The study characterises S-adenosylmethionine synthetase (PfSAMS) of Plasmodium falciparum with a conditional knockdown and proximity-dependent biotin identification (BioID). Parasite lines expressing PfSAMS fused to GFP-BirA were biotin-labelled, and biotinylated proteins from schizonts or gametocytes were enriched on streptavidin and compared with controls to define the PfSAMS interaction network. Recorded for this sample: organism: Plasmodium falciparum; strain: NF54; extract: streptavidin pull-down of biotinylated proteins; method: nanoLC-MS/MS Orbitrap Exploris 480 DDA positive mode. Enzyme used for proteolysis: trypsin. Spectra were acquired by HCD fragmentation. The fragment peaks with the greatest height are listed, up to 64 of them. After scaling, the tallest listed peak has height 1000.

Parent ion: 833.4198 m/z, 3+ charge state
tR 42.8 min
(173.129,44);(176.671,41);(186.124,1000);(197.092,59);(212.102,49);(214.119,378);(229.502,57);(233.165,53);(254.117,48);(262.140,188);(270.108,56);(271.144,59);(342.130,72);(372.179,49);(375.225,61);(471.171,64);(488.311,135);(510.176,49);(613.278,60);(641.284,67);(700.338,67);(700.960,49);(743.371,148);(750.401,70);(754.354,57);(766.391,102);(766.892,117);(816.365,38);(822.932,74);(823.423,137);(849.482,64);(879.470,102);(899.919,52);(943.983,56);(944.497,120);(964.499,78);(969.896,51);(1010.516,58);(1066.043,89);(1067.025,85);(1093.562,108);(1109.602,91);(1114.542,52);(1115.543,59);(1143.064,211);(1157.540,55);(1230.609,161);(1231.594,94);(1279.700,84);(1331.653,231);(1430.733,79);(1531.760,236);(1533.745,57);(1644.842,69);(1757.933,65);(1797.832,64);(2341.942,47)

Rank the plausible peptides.
NVGPDEELITVTHEDVFDLLDK
Confidence: high, 99%

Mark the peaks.
186.124 [a2], 197.092 [b2-NH3], 214.119 [b2], 254.117 [b3-NH3], 262.140 [y2], 270.108 [int. GPD], 271.144 [b3], 342.130 [int. PDE], 372.179 [int. EEL], 375.225 [y3], 471.171 [int. PDEE], 488.311 [y4], 743.371 [y19+++], 750.401 [y6], 766.391 [y13++], 766.892 [y13++ iso1], 816.365 [b15-H2O++], 822.932 [y14++], 849.482 [y7], 879.470 [y15++], 943.983 [y16++], 964.499 [y8], 1066.043 [y18++], 1093.562 [y9], 1114.542 [y19++], 1143.064 [y20++], 1230.609 [y10], 1331.653 [y11], 1430.733 [y12], 1531.760 [y13], 1644.842 [y14], 1757.933 [y15]